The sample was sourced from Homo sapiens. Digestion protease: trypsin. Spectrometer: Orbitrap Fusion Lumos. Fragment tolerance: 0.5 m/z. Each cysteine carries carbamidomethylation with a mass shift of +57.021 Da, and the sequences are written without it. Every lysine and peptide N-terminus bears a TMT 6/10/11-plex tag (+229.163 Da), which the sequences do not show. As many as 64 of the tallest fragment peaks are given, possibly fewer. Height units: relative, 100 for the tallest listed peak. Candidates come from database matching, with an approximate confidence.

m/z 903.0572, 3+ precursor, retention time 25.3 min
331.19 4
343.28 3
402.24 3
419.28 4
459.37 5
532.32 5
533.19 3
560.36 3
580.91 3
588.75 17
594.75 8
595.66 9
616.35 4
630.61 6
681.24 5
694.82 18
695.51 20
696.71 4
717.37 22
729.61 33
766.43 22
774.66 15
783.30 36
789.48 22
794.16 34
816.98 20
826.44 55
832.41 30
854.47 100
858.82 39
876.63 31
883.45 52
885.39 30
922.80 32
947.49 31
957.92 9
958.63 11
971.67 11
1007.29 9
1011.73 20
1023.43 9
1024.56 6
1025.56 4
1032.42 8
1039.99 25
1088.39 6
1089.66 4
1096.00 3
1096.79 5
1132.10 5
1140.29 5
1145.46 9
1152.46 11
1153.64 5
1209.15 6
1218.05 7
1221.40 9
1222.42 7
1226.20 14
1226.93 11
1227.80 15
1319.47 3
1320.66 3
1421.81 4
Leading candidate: TQEEGEERAES(ph)EQEAYLRED (confidence 99%)
Mods: phosphorylation on S11; Molecular formula: C104[13C]4H169N29[15N]O49P; Calculated monoisotopic mass: 2706.1497 Da; From protein: Diablo IAP-binding mitochondrial protein (DIABLO, Q9NR28); Residues: 220-239; Neutral mass: 2706.150 Da; Order not shown by the fragments: R8-A9, Q13-E14, R18-D20
Identified fragments:
331.19 4 b1
343.28 3 unassigned
402.24 3 y3-NH3
419.28 4 y3
459.37 5 b2
532.32 5 y4
533.19 3 unassigned
560.36 3 a3
580.91 3 unassigned
588.75 17 unassigned
594.75 8 unassigned
595.66 9 unassigned
616.35 4 unassigned
630.61 6 b9++
681.24 5 unassigned
694.82 18 b10++
695.51 20 y5
696.71 4 unassigned
717.37 22 b4
729.61 33 b11-H3PO4++
766.43 22 y6
774.66 15 b5
783.30 36 b18-H3PO4+++
789.48 22 y13-H3PO4++
794.16 34 b12-H3PO4++
816.98 20 unassigned
826.44 55 b19-H3PO4+++
832.41 30 unassigned
854.47 100 unassigned
858.82 39 unassigned
876.63 31 unassigned
883.45 52 unassigned
885.39 30 unassigned
922.80 32 b14-H3PO4++
947.49 31 unassigned
957.92 9 unassigned
958.63 11 unassigned
971.67 11 b14++
1007.29 9 b15++
1011.73 20 y17-H3PO4++
1023.43 9 y8
1024.56 6 y8 iso1
1025.56 4 unassigned
1032.42 8 b7
1039.99 25 unassigned
1088.39 6 unassigned
1089.66 4 unassigned
1096.00 3 b17-H3PO4++
1096.79 5 unassigned
1132.10 5 unassigned
1140.29 5 y19-H3PO4++
1145.46 9 b17++
1152.46 11 y9
1153.64 5 y9 iso1
1209.15 6 unassigned
1218.05 7 unassigned
1221.40 9 unassigned
1222.42 7 unassigned
1226.20 14 unassigned
1226.93 11 unassigned
1227.80 15 unassigned
1319.47 3 y10
1320.66 3 unassigned
1421.81 4 y12-H3PO4